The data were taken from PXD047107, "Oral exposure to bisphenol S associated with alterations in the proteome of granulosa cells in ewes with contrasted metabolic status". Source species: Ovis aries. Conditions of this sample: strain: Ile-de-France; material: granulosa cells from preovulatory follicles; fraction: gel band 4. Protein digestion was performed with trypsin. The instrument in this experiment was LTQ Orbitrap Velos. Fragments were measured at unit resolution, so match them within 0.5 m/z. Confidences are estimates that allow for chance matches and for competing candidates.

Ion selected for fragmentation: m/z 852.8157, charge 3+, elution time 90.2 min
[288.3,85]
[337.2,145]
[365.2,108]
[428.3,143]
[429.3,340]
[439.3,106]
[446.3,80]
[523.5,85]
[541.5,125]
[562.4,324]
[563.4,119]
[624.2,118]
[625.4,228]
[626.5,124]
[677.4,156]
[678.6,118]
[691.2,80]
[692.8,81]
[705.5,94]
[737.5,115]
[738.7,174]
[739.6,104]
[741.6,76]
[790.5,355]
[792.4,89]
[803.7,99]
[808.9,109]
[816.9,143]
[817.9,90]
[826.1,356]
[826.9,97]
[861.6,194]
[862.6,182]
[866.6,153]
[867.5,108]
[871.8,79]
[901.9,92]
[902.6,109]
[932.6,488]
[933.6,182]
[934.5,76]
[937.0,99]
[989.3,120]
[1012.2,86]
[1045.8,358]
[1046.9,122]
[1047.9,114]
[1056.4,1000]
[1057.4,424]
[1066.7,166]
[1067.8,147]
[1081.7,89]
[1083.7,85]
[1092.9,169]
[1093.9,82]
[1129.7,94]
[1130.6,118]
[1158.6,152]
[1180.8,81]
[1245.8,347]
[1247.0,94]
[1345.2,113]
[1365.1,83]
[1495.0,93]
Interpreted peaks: {"562.4": "y5", "677.4": "y6 +D", "790.5": "y7 +I", "861.6": "y8 +A", "932.6": "y9 +A", "1045.8": "y10 +L", "1158.6": "y11 +I", "1245.8": "y12 +S", "901.9": "y17++", "1056.4": "y20++ +PVL", "1129.7": "y21++ +M(+15.99)", "446.3": "b4", "428.3": "b4-H2O", "429.3": "b4-NH3", "625.4": "b6-NH3", "866.6": "b8-H2O", "1066.7": "b10-H2O", "691.2": "b13-H2O++", "989.3": "b19-H2O++", "523.5": "y10++ or y15-H2O+++", "563.4": "y5 isotope", "626.5": "b6-NH3 isotope", "933.6": "y9 isotope", "1046.9": "y10 isotope", "1247.0": "y12 isotope"}
Best hit: QGLM(+15.99)PVLESLKVSILAAIDEASKK
Confidence in the match: confident, 99%
Modified residues: oxidation on M4
Theoretical neutral mass: 2555.4244 Da
Error: +0.3 ppm
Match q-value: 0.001
From protein: Apolipoprotein A1 (APOA1, A0AC11CS51)
Protein's organism: Ovis aries
Measured neutral mass: 2555.425 Da
Residues the ladder does not order: Q1-L3, P5-L7, E8-V12, E20-K24